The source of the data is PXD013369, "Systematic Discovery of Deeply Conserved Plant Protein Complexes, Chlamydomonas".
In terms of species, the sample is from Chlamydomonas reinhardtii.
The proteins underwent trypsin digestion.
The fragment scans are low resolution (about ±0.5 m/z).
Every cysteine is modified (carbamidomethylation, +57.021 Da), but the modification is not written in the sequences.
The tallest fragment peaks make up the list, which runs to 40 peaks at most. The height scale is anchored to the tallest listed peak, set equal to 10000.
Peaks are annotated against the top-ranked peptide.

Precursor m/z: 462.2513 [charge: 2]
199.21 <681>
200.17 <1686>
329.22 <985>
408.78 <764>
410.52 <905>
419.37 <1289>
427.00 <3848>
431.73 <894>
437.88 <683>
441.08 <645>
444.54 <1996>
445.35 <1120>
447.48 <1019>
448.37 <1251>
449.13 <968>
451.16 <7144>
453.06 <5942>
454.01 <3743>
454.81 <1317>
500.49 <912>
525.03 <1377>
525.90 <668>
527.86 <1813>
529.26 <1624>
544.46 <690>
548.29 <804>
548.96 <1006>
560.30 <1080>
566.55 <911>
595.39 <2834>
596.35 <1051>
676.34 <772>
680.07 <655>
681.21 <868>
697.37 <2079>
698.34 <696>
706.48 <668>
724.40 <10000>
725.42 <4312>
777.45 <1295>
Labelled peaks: {"448.37": "y4+", "595.39": "y5+", "724.40": "y6+", "427.00": "y7++", "200.17": "b2+", "329.22": "b3+", "777.45": "b7+", "706.48": "y6-H2O+", "453.06": "precursor-H2O++", "596.35": "y5+ iso1", "725.42": "y6+ iso1"}
Match: AKEFGLMK
Confidence: 99%
Theoretical neutral mass: 922.4946 Da
Bond coverage: 5 of 7
Species: Chlamydomonas reinhardtii